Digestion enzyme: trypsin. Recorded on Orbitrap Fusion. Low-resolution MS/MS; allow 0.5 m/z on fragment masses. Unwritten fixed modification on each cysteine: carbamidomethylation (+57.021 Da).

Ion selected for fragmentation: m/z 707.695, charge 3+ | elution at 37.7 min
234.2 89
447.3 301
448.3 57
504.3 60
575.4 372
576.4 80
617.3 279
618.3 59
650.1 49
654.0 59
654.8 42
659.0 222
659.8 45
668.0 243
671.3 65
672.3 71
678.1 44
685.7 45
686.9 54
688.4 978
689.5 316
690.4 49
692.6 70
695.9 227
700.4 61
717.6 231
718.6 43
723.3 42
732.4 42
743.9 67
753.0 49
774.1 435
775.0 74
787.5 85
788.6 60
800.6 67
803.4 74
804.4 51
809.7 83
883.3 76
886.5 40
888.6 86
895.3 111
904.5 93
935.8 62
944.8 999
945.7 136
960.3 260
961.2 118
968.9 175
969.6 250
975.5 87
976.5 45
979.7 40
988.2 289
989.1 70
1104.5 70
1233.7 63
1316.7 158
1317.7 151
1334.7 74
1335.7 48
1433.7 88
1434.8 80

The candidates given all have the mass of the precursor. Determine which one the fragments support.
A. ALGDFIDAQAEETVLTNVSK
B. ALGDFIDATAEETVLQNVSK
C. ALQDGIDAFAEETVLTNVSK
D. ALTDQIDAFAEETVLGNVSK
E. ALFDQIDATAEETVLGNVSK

B, sequence ALGDFIDATAEETVLQNVSK. Matching the b and y ions to the spectrum gives 11 for A, 21 for B, 4 for C, 6 for D and 14 for E.

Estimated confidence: near certain
Interpreted peaks: 234.2 y2, 447.3 y4, 575.4 y5, 688.4 y6, 787.5 y7, 888.6 y8, 753.0 y14^2, 809.7 y15^2, 883.3 y16^2, 968.9 y18^2, 504.3 b5, 732.4 b7, 803.4 b8, 904.5 b9, 975.5 b10, 1104.5 b11, 1233.7 b12, 1334.7 b13, 668.0 b13^2, 1433.7 b14, 717.6 b14^2, 774.1 b15^2, 895.3 b17^2, 944.8 b18^2, 988.2 b19^2, 743.9 y14-18^2, 1316.7 b13-18, 659.0 b13-18^2, 617.3 b6 or b12^2, 448.3 y4 isotope, 576.4 y5 isotope, 689.5 y6 isotope, 976.5 b10 isotope, 1317.7 b13-18 isotope, 1335.7 b13 isotope, 1434.8 b14 isotope